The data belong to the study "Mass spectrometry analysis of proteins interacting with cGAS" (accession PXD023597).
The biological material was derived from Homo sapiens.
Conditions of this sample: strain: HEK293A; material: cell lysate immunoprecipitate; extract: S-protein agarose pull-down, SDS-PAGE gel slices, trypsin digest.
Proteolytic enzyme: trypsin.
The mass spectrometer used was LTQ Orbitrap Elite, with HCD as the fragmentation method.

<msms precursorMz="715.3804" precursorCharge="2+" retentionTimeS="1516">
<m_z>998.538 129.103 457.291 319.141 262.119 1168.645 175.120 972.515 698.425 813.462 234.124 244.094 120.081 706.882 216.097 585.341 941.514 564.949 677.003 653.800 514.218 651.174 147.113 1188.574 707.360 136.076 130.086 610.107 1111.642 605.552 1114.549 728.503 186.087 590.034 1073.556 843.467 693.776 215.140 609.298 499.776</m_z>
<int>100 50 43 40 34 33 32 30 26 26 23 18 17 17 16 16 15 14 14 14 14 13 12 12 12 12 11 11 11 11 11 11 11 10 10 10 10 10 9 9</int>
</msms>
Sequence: NFGIGQDIQPK(+57.02)R (prob. 75%)
Precursor neutral mass: 1428.746 Da
Peak assignments:
* 175.12 = y1
* 457.29 = y3
* 585.34 = y4
* 698.43 = y5
* 813.46 = y6
* 941.51 = y7
* 998.54 = y8
* 499.78 = y8++
* 1111.64 = y9
* 1168.65 = y10
* 262.12 = b2
* 319.14 = b3
* 234.12 = a2
* 706.88 = precursor-NH3++
* 186.09 = GQ internal
* 216.10 = QD-CO internal
* 244.09 = QD internal
* 120.08 = imm F